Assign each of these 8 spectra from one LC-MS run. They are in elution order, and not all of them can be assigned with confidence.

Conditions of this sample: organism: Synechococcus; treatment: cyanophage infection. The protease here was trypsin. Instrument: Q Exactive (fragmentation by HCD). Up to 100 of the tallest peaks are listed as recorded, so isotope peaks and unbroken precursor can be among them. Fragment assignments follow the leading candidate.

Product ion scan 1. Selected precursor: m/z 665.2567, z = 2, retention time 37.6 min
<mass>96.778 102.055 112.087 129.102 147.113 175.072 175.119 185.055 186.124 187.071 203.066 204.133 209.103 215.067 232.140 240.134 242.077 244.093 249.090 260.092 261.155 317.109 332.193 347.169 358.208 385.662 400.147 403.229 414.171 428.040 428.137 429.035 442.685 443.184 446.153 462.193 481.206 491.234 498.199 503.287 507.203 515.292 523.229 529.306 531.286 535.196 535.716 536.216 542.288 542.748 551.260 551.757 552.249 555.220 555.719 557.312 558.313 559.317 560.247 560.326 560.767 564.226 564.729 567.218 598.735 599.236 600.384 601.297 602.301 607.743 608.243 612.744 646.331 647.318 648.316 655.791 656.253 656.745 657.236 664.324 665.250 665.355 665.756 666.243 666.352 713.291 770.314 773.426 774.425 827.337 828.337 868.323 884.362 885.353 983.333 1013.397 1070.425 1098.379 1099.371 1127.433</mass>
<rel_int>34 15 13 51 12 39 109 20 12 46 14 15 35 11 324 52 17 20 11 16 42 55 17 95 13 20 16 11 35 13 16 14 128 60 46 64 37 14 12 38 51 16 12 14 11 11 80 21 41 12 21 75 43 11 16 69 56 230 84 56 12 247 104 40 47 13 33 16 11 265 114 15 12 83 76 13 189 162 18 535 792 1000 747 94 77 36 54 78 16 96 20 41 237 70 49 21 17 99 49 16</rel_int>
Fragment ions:
232.140,y_2+
607.743,y_13++
564.226,y_12++
884.362,y_9+
656.253,precursor-H2O++
656.745,precursor-NH3++
442.685,y_9++
608.243,y_13++ 13C
175.119,y_1+
564.729,y_12++ 13C
1098.379,b_12+
827.337,y_8+
347.169,y_3+
535.716,y_11++
462.193,y_4+
443.184,y_9++ 13C
317.109,b_4+
770.314,y_7+
507.203,y_10++
983.333,b_11+
598.735,y_13-H2O++
446.153,b_5+
187.071,int(GE)
868.323,b_10+
175.072,a_2+
713.291,y_6+
414.171,y_8++
536.216,y_11++ 13C
1013.397,y_10+
244.093,int(GGE)
185.055,b_2-H2O+
828.337,y_8+ 13C
385.662,y_7++
242.077,b_3-H2O+
1070.425,y_11+
428.137,b_5-H2O+
555.719,y_12-NH3++
1127.433,y_12+
260.092,b_3+
102.055,E immonium
203.066,b_2+
599.236,y_13-H2O++ 13C
112.087,R-NH3 immonium
498.199,y_10-H2O++
555.220,y_12-H2O++
Putative IDs:
* DSGGEGGGGH[+57.0215]DDGR 0.70
Observed mass: 1328.499 Da

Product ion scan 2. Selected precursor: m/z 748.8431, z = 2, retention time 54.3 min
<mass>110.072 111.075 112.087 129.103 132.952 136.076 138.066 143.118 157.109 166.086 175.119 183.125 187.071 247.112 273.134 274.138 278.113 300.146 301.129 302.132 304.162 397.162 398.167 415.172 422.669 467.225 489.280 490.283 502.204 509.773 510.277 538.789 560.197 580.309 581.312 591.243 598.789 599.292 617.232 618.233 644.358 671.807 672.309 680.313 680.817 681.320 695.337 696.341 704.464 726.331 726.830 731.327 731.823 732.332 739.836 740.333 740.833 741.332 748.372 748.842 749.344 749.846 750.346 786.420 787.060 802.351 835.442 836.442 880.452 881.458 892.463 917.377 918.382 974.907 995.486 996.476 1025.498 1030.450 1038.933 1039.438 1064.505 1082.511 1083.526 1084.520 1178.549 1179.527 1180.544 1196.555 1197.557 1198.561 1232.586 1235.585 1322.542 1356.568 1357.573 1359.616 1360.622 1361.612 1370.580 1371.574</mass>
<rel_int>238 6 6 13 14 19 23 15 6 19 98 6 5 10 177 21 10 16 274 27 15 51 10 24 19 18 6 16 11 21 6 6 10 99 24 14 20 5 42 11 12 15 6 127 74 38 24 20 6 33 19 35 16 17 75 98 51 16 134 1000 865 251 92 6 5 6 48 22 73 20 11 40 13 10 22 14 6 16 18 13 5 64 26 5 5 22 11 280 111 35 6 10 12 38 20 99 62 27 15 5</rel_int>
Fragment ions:
748.842,precursor++
749.344,precursor++ 13C
1196.555,y_9+
301.129,b_2+
749.846,precursor++ 13C2
110.072,H immonium
273.134,a_2+
680.313,y_10++
1197.557,y_9+ 13C
1359.616,y_10+
580.309,y_4+
740.333,precursor-NH3++
175.119,y_1+
750.346,precursor++ 13C3
739.836,precursor-H2O++
680.817,y_10++ 13C
880.452,y_6+
1082.511,y_8+
1360.622,y_10+ 13C
397.162,b_3-H2O+
740.833,precursor-NH3++ 13C
617.232,b_5+
917.377,b_7+
681.320,y_10++ 13C2
1198.561,y_9+ 13C2
302.132,b_2+ 13C
581.312,y_4+ 13C
695.337,y_5+
415.172,b_3+
1179.527,y_9-NH3+
995.486,y_7+
274.138,a_2+ 13C
696.341,y_5+ 13C
881.458,y_6+ 13C
136.076,Y immonium
467.225,y_3+
741.332,precursor-NH3++ 13C2
1030.450,b_8+
304.162,y_2+
918.382,b_7+ 13C
502.204,b_4+
618.233,b_5+ 13C
278.113,int(YN)
398.167,b_3-H2O+ 13C
111.075,H immonium 13C
157.109,y_1-H2O+
802.351,b_6+
112.087,R-NH3 immonium
1064.505,y_8-H2O+
1178.549,y_9-H2O+
Putative IDs:
* HYNSDK[+57.0215]DLYER 0.75
Observed mass: 1495.672 Da

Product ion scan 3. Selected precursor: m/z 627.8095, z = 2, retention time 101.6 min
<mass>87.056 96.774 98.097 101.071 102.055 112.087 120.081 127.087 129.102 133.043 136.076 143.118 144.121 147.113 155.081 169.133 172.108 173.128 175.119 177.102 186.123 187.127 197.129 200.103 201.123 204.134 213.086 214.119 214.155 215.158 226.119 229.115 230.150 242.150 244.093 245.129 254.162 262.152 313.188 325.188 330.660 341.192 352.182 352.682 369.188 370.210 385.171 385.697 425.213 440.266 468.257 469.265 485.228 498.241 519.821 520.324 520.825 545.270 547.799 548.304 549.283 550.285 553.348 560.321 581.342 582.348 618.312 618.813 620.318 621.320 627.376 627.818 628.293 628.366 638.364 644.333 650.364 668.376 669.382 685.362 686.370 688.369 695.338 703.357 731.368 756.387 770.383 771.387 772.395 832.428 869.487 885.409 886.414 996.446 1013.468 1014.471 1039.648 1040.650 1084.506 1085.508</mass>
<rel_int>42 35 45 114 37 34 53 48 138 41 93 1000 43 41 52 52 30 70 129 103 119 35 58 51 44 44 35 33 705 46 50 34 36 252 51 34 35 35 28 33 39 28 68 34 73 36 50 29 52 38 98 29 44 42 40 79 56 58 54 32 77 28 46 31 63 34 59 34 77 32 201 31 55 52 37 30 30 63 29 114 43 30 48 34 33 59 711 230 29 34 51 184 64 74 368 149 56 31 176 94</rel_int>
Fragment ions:
143.118,a_1+
770.383,y_6+
214.155,a_2+
1013.468,y_8+
242.150,b_2+
771.387,y_6+ 13C
885.409,y_7+
1084.506,y_9+
1014.471,y_8+ 13C
175.119,y_1+
101.071,Q immonium
1085.508,y_9+ 13C
136.076,Y immonium
996.446,y_8-NH3+
886.414,y_7+ 13C
120.081,F immonium
425.213,y_3+
200.103,int(AQ)
244.093,int(QD)
215.158,a_2+ 13C
144.121,a_1+ 13C
370.210,b_3+
213.086,int(DP)
262.152,y_2+
112.087,R-NH3 immonium
172.108,int(AQ-CO)
772.395,y_6+ 13C2
385.697,y_6++
Putative IDs:
* [+57.0215]-LAQDPTFYSR 0.80
Observed mass: 1253.604 Da

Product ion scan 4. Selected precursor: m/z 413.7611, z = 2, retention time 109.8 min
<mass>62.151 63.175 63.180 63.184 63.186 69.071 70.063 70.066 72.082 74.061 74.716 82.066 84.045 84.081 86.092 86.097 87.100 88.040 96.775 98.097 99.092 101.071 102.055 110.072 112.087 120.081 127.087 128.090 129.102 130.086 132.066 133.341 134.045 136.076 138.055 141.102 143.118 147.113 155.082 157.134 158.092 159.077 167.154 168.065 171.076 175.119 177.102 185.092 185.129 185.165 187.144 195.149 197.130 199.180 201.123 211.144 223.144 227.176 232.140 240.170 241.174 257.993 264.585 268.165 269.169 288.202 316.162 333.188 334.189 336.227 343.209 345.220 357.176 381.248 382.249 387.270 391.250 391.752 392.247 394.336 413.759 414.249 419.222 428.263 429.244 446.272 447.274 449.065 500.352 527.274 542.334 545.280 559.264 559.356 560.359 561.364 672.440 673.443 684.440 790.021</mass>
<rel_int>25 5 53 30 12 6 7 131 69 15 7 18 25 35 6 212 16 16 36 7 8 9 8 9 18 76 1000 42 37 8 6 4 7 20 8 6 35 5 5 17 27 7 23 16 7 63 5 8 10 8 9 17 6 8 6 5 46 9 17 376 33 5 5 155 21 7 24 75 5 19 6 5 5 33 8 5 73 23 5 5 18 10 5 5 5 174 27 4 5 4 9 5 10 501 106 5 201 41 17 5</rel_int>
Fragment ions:
127.087,a_1+
559.356,y_5+
240.170,a_2+
86.097,L/I immonium
672.440,y_6+
446.272,y_4+
268.165,b_2+
70.066,P immonium
560.359,y_5+ 13C
333.188,y_3+
175.119,y_1+
128.090,a_1+ 13C
673.443,y_6+ 13C
381.248,b_3+
241.174,a_2+ 13C
447.274,y_4+ 13C
158.092,y_1-NH3+
316.162,y_3-NH3+
269.169,b_2+ 13C
413.759,precursor++
112.087,R-NH3 immonium
232.140,y_2+
87.100,L/I immonium 13C
74.061,T immonium
542.334,y_5-NH3+
227.176,int(LL)
382.249,b_3+ 13C
199.180,int(LL-CO)
159.077,int(TG)
561.364,y_5+ 13C2
334.189,y_3+ 13C
429.244,y_4-NH3+
428.263,y_4-H2O+
155.082,b_1+
Putative IDs:
* [+57.0215]-PLLLTGR 0.45
* [+57.0215]-PLILTGR 0.45
I/L variants: identical fragment masses.
Observed mass: 825.508 Da

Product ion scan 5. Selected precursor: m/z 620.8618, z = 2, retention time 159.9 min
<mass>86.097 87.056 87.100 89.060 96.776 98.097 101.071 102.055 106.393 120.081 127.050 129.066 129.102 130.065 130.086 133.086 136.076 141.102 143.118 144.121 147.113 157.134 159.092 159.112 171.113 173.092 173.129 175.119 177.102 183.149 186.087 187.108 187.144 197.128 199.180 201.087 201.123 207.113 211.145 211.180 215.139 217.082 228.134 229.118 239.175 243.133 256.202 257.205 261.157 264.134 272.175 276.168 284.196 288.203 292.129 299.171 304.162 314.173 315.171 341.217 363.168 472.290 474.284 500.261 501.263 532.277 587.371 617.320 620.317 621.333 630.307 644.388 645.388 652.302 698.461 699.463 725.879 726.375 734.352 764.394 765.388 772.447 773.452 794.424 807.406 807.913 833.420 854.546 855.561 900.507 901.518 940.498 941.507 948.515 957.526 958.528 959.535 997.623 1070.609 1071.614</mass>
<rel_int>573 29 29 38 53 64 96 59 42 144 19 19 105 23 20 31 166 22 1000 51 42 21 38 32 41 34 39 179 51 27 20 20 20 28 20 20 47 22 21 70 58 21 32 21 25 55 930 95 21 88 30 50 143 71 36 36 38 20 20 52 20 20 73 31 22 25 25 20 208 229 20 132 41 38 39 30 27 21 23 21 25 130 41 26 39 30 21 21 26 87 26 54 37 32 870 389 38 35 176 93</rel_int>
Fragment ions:
143.118,a_1+
256.202,a_2+
957.526,y_8+
86.097,L/I immonium
958.528,y_8+ 13C
175.119,y_1+
1070.609,y_9+
284.196,b_2+
644.388,y_5+
772.447,y_6+
101.071,Q immonium
257.205,a_2+ 13C
1071.614,y_9+ 13C
900.507,y_7+
474.284,y_3+
288.203,y_2+
940.498,y_8-NH3+
341.217,b_3+
144.121,a_1+ 13C
773.452,y_6+ 13C
171.113,b_1+
645.388,y_5+ 13C
959.535,y_8+ 13C2
159.092,W immonium
941.507,y_8-NH3+ 13C
299.171,int(LGQ)
87.100,L/I immonium 13C
901.518,y_7+ 13C
587.371,y_4+
186.087,int(GQ)
Putative IDs:
* [+57.0215]-LLGQQGLWIR 0.85
Explained intensity: 66%; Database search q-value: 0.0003; Observed mass: 1239.709 Da

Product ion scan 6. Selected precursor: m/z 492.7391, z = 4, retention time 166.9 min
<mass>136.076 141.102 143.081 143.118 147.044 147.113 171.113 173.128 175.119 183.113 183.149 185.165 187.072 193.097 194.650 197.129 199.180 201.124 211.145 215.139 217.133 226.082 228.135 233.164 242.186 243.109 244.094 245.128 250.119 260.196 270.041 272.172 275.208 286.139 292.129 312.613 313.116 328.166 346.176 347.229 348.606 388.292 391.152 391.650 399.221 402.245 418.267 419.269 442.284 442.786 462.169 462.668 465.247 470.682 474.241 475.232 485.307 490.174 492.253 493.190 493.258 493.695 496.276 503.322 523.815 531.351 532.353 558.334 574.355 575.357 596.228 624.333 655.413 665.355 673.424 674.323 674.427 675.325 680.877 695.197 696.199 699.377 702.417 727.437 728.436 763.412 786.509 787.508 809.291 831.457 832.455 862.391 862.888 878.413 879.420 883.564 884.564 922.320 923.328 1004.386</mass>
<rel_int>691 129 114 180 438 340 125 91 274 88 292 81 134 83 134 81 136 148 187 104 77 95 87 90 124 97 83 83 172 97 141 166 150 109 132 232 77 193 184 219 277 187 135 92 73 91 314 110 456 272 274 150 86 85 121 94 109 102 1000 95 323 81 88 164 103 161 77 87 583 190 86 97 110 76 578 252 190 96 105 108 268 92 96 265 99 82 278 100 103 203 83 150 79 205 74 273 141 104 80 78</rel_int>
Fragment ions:
136.076,Y immonium
574.355,y_5+
673.424,y_6+
442.284,y_8++
147.113,y_1+
786.509,y_7+
883.564,y_8+
442.786,y_8++ 13C
575.357,y_5+ 13C
674.427,y_6+ 13C
388.292,y_3+
503.322,y_4+
275.208,y_2+
884.564,y_8+ 13C
194.650,y_3++
655.413,y_6-H2O+
485.307,y_4-H2O+
286.139,int(VAD)
695.197,b_7+
922.320,b_9+
523.815,y_9++
787.508,y_7+ 13C
243.109,b_2+
226.082,b_2-NH3+
496.276,int(PLVAD)
228.135,int(GGL)
923.328,b_9+ 13C
399.221,int(LVAD)
Putative IDs:
* NQGGLGDINYPLVADLKK + an iron(III) ion in place of three protons (+52.911 Da) (site open) 0.90
Observed mass: 1966.927 Da

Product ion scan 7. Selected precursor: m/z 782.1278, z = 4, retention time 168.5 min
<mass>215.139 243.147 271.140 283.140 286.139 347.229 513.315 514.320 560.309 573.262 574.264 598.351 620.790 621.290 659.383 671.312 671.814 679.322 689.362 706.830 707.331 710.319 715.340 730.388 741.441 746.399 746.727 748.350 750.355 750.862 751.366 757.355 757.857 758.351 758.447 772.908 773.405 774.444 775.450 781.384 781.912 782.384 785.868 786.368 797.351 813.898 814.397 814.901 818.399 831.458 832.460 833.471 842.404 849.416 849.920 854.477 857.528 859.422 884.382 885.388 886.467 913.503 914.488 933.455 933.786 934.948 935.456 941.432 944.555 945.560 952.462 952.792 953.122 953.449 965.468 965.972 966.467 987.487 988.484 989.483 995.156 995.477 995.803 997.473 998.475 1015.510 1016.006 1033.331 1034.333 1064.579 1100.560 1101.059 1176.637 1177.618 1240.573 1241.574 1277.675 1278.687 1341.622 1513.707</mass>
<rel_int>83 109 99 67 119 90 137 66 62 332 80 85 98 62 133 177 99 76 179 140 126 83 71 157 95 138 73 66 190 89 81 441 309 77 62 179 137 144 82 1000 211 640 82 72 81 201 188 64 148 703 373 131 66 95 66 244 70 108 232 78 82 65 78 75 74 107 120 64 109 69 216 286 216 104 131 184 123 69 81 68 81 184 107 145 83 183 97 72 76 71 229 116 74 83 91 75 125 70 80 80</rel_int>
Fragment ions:
757.355,y_14++
573.262,y_5+
757.857,y_14++ 13C
952.792,y_28+++ 13C
884.382,y_8+
952.462,y_28+++
953.122,y_28+++ 13C2
813.898,y_15++
750.355,b_17++
814.397,y_15++ 13C
671.312,y_12++
997.473,y_9+
706.830,y_13++
707.331,y_13++ 13C
935.456,y_18++ 13C
243.147,a_4+
934.948,y_18++
953.449,y_28+++ 13C3
271.140,b_4+
671.814,y_12++ 13C
620.790,y_11++
849.416,y_16++
1240.573,y_11+
750.862,b_17++ 13C
710.319,y_6+
998.475,y_9+ 13C
751.366,b_17++ 13C2
797.351,y_7+
995.156,y_30+++
1513.707,y_14+
1341.622,y_12+
574.264,y_5+ 13C
885.388,y_8+ 13C
933.455,y_27+++
1241.574,y_11+ 13C
933.786,y_27+++ 13C
715.340,b_10+
748.350,y_14-H2O++
849.920,y_16++ 13C
941.432,b_12-NH3+
814.901,y_15++ 13C2
621.290,y_11++ 13C
Putative IDs:
* AAGAGGGTTAKDE[+57.0215]LGNAITATGWLSSHPEGDR 0.25
* AAGAGGGTTAK[+57.0215]DELGNAITATGWLSSHPEGDR 0.20
* AAGAGGGTTAKD[+57.0215]ELGNAITATGWLSSHPEGDR 0.15
* [+57.0215]-AAGAGGGTTAKDELGNAITATGWLSSHPEGDR 0.10
Localization is not certain.
Observed mass: 3124.482 Da

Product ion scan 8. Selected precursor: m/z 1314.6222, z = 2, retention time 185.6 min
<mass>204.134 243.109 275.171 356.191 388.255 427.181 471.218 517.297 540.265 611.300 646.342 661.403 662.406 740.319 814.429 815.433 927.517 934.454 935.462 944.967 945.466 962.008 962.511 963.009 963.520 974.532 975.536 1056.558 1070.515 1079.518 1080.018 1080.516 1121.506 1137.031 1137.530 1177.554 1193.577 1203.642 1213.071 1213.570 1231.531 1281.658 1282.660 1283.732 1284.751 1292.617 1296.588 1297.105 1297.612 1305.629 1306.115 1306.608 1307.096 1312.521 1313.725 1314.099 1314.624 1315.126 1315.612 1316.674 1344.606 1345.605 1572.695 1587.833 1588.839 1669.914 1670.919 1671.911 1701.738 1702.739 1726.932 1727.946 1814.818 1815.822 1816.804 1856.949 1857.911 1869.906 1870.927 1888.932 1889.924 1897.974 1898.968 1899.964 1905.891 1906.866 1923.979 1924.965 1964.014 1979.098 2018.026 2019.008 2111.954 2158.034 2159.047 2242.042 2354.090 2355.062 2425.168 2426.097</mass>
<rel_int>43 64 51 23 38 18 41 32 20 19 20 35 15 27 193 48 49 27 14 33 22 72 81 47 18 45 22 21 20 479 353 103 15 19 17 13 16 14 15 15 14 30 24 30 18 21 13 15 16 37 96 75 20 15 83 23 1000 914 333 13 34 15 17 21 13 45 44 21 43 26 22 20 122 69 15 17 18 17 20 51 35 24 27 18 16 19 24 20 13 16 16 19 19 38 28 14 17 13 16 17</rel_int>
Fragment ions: -
Putative IDs: unidentified
Observed mass: 2627.230 Da